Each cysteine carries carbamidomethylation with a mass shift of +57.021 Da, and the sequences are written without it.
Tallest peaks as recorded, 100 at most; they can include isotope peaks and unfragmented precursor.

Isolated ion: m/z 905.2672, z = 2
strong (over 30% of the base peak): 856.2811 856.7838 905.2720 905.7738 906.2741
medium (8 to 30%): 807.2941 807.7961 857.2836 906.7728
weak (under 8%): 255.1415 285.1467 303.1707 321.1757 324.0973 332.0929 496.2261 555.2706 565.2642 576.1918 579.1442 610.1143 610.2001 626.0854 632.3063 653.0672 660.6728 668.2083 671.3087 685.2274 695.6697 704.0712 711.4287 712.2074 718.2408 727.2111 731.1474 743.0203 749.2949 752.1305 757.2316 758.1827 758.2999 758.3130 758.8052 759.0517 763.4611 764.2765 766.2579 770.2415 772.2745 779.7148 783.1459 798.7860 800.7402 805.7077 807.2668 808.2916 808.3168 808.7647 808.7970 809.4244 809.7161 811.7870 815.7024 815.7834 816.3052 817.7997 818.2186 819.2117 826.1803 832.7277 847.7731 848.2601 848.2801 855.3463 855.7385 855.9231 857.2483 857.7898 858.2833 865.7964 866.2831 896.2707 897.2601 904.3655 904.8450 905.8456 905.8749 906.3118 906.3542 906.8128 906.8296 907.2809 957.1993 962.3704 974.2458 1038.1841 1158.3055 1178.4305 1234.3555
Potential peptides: unknown
Neutral mass: 1808.520 Da

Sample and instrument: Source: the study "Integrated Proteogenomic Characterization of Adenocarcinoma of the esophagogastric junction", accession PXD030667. Taxonomy: Homo sapiens. Proteins were cut into peptides with trypsin. Instrument of acquisition: autoflex.